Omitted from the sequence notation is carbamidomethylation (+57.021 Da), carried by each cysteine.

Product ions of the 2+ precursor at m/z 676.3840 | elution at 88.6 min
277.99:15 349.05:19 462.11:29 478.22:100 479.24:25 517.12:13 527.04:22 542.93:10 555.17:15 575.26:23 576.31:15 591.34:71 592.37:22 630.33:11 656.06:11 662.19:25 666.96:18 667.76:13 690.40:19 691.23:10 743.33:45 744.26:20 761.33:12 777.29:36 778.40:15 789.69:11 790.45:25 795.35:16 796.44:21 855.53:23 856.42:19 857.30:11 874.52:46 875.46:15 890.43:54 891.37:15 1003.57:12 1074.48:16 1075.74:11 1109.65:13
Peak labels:
y4 478.22
y5 +I 591.34
y6 +V 690.40
y7 +S 777.29
y8 +L 890.43
y9 +L 1003.57
y10 +A 1074.48
b2 +NY 277.99
b3 +A 349.05
b4 +L 462.11
b5 +L 575.26
b6 +S 662.19
b7 +V 761.33
b8 +I 874.52
b7-18 743.33
y4 M+1 479.24
y5 M+1 592.37
y6 M+1 691.23
y7 M+1 778.40
b8 M+1 875.46
y8 M+1 891.37
ID: NYALLSVIPAYK [99%]
Matched intensity: 68%
Cleavages seen: 7 of 11
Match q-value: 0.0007
Neutral mass: 1350.753 Da
Residues the ladder does not order: N1-Y2, P9-K12

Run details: The biological source of the sample is Pieris rapae rapae. Experimental condition: health: wild-caught adult male. Protein digestion was performed with trypsin. Instrument and fragmentation method: Orbitrap Fusion Lumos, CID. Expect fragment mass errors of up to 0.5 m/z.